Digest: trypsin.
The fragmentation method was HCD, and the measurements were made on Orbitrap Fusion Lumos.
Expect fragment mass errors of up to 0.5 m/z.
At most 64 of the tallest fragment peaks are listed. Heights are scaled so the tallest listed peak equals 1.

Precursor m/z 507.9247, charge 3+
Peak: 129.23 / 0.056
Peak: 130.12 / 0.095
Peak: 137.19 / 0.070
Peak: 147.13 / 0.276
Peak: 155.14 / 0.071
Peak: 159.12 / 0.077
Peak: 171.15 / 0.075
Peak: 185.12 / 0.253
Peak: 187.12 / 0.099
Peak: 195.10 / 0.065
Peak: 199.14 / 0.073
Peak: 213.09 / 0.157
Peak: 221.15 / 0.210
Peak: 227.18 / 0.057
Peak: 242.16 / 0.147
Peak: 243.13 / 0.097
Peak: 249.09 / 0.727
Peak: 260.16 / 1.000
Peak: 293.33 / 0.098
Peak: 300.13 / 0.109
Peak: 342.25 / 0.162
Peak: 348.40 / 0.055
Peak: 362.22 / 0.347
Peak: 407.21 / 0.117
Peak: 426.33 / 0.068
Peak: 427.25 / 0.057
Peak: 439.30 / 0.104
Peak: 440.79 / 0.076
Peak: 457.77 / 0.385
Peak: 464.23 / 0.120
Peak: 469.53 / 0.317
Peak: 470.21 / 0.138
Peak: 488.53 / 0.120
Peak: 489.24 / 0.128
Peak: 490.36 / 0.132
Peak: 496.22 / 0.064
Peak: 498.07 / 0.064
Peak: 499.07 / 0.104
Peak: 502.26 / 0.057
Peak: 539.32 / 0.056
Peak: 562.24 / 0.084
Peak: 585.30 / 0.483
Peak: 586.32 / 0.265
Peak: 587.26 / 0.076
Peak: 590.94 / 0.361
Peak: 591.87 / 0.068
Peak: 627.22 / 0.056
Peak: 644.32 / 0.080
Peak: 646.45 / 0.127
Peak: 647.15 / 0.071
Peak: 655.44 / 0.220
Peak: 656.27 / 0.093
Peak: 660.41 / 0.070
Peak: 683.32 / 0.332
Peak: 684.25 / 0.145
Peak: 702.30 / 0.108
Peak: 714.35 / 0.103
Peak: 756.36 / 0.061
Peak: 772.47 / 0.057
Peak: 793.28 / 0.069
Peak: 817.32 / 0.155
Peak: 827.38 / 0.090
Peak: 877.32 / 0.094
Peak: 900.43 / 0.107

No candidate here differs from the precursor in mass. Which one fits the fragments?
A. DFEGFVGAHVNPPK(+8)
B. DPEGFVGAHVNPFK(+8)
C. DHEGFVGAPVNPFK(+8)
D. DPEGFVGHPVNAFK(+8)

Selected: D, DPEGFVGHPVNAFK(+8).

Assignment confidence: 99%
Assignments: y11++ at 590.94 | y6 at 683.32 | y13+++ at 469.53 | a2 at 185.12 | y12++ at 655.44 | b3 or y6++ at 342.25 | b2 at 213.09 | y6 isotope at 684.25 | y4-NH3 at 470.21 | y9++ at 489.24 | y12-H2O++ at 646.45 | b7 at 702.30 | y8++ at 439.30 | y3++ at 187.12 | y8+++ at 293.33 | y8 at 877.32 | y10++ at 562.24 | y1 at 155.14 | y1-H2O at 137.19 | b2-H2O at 195.10 | b6-H2O at 627.22